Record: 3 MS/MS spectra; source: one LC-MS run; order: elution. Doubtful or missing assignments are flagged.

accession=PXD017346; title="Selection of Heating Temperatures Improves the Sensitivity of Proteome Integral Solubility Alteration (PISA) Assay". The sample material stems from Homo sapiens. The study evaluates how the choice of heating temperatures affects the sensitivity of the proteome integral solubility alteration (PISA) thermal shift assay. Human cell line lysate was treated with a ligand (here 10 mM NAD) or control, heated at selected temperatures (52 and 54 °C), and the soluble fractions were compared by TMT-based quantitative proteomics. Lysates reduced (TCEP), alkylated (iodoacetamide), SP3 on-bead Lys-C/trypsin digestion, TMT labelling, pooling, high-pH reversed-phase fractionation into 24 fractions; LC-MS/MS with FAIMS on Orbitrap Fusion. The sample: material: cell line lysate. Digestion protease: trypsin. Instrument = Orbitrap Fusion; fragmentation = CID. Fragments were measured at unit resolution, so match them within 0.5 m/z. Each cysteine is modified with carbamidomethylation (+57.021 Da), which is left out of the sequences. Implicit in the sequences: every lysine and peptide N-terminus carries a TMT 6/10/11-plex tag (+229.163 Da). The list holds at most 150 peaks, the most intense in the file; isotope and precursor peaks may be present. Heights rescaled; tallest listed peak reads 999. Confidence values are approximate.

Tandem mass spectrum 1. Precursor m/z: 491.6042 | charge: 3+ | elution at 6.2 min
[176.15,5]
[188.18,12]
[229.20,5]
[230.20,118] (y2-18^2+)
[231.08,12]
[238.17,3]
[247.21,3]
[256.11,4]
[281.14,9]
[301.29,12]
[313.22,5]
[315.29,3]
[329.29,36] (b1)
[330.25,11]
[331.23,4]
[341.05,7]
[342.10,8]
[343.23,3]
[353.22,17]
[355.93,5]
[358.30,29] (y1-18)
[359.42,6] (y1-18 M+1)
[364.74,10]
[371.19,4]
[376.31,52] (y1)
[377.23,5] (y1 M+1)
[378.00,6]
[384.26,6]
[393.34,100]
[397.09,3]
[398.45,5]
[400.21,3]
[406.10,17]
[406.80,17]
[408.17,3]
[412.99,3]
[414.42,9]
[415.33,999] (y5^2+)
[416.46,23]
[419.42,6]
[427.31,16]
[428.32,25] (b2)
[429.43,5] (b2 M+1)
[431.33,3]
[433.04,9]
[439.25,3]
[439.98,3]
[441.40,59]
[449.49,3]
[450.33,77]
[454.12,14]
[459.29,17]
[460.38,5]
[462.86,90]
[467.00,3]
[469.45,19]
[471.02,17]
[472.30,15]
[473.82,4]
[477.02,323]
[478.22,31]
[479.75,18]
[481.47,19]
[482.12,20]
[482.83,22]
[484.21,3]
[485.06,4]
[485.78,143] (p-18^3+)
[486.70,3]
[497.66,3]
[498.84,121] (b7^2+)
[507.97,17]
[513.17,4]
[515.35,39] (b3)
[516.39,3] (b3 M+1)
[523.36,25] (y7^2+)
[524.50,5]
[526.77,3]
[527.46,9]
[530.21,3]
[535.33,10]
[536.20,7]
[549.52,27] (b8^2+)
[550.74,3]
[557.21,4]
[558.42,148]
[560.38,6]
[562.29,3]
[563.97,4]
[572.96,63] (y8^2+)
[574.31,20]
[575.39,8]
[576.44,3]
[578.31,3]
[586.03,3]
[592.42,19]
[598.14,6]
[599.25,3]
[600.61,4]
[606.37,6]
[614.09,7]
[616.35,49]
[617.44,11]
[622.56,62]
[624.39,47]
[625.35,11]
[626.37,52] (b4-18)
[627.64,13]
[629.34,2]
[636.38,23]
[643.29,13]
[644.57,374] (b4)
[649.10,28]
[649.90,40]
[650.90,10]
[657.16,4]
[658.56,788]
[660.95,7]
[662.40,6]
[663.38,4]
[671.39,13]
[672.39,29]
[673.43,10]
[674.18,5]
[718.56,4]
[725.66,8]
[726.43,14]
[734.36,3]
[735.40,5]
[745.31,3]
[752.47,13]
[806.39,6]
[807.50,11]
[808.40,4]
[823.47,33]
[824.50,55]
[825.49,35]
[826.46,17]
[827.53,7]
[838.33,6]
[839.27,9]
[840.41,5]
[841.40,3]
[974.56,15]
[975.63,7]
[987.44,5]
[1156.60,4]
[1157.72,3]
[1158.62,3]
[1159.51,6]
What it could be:
1) VVSETNDTK with a sodium ion in place of a proton (+21.982 Da) (unlocalised) - 0.90

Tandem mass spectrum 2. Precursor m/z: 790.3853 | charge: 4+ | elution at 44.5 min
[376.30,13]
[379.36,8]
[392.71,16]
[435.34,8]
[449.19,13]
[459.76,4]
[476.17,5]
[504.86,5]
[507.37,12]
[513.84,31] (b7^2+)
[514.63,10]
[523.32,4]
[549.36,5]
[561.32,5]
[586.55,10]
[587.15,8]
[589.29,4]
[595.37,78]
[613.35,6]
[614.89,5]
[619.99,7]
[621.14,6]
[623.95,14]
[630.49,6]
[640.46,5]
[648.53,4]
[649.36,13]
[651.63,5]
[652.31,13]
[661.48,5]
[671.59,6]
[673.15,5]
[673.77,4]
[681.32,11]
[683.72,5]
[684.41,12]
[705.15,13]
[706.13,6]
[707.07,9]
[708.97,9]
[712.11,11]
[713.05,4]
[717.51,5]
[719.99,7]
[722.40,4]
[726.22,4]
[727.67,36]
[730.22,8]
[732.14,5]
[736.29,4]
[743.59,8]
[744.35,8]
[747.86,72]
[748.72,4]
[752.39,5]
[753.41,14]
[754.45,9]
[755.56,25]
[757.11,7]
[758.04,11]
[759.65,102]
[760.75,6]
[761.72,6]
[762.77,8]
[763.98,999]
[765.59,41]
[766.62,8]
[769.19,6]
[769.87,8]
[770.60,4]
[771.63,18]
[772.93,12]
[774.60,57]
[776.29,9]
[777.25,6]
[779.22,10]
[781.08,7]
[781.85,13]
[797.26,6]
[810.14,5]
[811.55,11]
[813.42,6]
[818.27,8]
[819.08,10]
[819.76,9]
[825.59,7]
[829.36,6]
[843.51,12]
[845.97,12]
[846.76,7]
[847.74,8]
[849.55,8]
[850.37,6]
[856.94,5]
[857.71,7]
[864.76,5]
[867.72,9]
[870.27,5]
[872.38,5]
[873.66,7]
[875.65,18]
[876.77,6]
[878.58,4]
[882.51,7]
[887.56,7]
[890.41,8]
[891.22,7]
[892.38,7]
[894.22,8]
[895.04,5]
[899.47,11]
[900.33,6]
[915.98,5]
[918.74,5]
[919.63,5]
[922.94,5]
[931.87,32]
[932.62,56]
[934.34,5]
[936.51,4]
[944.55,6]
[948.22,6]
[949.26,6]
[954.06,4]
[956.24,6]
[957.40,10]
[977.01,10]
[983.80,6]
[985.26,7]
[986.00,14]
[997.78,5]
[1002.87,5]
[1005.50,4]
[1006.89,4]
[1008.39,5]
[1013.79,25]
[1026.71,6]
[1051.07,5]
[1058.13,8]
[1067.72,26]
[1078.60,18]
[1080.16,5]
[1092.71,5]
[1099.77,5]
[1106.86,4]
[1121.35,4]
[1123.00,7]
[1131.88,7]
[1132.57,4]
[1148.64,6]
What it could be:
1) M[Oxidation]VHNGIEYGDMQLICEAYHLM[Dioxidation]K - 0.20
2) M[Oxidation]VHNGIEYGDM[Dioxidation]QLICEAYHLMK - 0.15
The doubt is over which residue is modified.

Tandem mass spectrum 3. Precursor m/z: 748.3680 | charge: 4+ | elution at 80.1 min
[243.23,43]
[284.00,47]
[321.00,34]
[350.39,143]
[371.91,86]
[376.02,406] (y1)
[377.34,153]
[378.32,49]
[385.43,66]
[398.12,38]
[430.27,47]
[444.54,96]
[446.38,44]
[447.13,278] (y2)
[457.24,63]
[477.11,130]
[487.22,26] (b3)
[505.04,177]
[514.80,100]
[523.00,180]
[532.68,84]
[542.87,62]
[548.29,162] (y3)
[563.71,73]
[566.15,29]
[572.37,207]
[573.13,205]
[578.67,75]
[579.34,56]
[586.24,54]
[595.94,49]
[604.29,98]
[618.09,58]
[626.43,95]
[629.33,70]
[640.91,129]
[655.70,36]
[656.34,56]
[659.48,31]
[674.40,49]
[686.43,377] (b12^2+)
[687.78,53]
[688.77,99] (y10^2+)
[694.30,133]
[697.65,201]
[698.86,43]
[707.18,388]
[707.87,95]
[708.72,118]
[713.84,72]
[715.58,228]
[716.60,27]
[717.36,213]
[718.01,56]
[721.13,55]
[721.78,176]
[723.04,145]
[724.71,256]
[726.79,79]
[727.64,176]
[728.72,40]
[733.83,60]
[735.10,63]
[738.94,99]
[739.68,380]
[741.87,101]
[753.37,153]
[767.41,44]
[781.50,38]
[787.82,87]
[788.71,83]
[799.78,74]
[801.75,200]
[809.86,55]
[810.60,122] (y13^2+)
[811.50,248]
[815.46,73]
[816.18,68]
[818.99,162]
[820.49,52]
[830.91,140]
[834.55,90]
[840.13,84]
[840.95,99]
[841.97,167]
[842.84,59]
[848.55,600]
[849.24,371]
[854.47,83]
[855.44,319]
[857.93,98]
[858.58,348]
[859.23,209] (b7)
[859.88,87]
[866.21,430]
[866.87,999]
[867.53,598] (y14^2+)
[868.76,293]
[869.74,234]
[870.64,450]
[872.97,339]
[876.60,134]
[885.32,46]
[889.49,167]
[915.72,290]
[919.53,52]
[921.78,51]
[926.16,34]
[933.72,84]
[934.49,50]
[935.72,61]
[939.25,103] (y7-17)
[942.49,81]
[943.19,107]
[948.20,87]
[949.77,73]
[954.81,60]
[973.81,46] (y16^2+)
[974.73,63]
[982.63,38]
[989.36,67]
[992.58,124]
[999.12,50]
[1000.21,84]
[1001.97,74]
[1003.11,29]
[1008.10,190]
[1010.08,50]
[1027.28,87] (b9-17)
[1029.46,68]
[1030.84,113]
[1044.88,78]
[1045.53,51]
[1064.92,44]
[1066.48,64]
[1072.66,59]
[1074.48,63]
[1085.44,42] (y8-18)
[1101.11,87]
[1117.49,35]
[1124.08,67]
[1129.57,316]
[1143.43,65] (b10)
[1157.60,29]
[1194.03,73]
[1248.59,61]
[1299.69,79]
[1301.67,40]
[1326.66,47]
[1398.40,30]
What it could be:
1) AEGSDVANAVLDGADCIM[Oxidation]LSGETAK plus a sodium ion in place of a proton (+21.982 Da), site not determined - 0.40